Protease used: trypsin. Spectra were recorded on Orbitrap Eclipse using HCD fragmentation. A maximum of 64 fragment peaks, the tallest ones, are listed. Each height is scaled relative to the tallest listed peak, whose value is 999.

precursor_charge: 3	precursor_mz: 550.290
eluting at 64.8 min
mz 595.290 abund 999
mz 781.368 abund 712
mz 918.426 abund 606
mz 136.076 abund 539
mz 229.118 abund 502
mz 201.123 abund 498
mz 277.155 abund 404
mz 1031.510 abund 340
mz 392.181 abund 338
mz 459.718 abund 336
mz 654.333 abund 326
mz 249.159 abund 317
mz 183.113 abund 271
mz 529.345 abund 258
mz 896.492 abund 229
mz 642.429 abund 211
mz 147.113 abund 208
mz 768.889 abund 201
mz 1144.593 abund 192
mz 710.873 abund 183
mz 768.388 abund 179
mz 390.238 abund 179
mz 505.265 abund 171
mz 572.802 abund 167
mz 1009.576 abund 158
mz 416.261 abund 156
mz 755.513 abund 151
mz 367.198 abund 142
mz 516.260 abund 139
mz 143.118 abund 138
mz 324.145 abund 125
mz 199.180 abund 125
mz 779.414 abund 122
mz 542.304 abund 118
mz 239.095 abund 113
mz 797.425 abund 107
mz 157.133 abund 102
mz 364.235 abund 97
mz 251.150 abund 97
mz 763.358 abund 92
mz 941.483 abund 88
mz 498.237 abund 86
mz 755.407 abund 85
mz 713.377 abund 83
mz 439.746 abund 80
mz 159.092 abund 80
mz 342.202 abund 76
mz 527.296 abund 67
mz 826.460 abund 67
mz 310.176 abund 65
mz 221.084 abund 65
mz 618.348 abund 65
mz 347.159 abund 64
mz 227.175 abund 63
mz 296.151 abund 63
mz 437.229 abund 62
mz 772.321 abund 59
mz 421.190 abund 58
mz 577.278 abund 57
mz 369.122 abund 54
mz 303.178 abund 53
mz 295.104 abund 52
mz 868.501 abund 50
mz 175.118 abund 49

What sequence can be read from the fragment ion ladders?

Converting the precursor at m/z 550.290 (3+) to neutral mass gives 1647.848 Da.

y series from the C-terminal end, starting value H2O + H+ (19.018):
y1 147.113: +128.095 = K
y2 310.176: +163.063 = Y
y3 367.198: +57.022 = G
y4 498.237: +131.039 = M
y5 595.290: +97.053 = P
y6 781.368: +186.078 = W
y7 918.426: +137.058 = H
y8 1031.510: +113.084 = L/I
y9 1144.593: +113.083 = L/I
Last y -> MH+ (whole peptide): 504.26 = residues left unassigned

b series | from N-terminus | start H+ (1.007):
b2 229.118: +228.111 = a gap (could be D + L/I, or E + V, or M + P, in either order)
b3 342.202: +113.084 = L/I
b4 505.265: +163.063 = Y
b5 618.348: +113.083 = L/I

Sequence with mass gaps: [228.111 Da]LYLLHWPMGYK. L stands for leucine or isoleucine, which have the same mass.

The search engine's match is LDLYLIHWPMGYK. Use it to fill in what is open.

- LD: calculated 228.111, observed 228.111
Total: 1647.848 Da calculated, 1647.848 Da from the precursor.

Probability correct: 0.99
Peak annotations: 136.076 = imm. Y, 147.113 = y1, 159.092 = imm. W, 199.180 = int. LI-CO, 201.123 = a2, 227.175 = int. LI, 229.118 = b2, 249.159 = int. LY-CO, 251.150 = int. IH, 277.155 = int. LY, 296.151 = int. HW-CO, 310.176 = y2, 324.145 = int. HW, 342.202 = b3, 364.235 = int. LIH, 367.198 = y3, 390.238 = int. LYL, 392.181 = int. DLY, 437.229 = int. IHW, 459.718 = y7²⁺, 498.237 = y4, 505.265 = b4, 516.260 = y8²⁺, 527.296 = int. YLIH, 572.802 = y9²⁺, 595.290 = y5, 618.348 = b5, 654.333 = y10²⁺, 710.873 = y11²⁺, 768.388 = y12²⁺, 768.889 = y12²⁺ M+1, 781.368 = y6, 918.426 = y7, 1031.510 = y8, 1144.593 = y9